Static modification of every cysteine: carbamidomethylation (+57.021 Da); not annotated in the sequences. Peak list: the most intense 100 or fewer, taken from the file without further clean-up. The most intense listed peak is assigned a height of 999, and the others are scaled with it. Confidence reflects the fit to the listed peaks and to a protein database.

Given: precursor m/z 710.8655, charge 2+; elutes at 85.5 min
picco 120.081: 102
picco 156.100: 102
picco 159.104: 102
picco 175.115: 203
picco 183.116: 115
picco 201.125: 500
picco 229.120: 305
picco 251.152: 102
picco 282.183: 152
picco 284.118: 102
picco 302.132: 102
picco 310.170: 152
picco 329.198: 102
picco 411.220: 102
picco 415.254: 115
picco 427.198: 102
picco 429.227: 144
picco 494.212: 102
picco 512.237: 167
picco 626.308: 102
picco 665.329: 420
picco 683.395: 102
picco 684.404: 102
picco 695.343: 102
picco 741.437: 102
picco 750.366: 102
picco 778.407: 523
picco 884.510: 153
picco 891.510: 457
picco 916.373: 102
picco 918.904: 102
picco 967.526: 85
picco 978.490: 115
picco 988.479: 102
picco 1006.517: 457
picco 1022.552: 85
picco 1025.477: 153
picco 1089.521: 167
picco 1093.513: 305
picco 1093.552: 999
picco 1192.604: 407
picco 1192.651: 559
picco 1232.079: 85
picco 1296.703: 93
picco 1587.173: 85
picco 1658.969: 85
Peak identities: 175.115 -> y1 +R | 665.329 -> y5 | 778.407 -> y6 +I | 891.510 -> y7 +L | 1006.517 -> y8 +D | 1093.552 -> y9 +S | 1192.604 -> y10 +V | 229.120 -> b2 +EV | 310.170 -> b3-H2O | 512.237 -> b5-H2O | 201.125 -> a2 | 120.081 -> F immonium
Assignment: EVVSDLIDS[+27.9949]FLR, probability 0.85; else none of these, probability 0.15
Modified residues: formylation on S9
Calculated mass: 1419.7246 Da
Precursor error: -5.7 ppm
Backbone bonds with an ion: 7 of 11
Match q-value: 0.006
Protein match: AKAP3 isoform 1 (AKAP3, A0A6D2XEQ1)
Taxon: Pan troglodytes
Neutral mass: 1419.716 Da

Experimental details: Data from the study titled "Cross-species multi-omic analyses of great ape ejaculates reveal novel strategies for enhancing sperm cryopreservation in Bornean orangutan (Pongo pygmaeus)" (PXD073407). Species listed for the study: Pan troglodytes and Pongo pygmaeus. Experimental condition: material: sperm cells. Proteolysis: trypsin. Measurements were performed with Orbitrap Fusion as the instrument.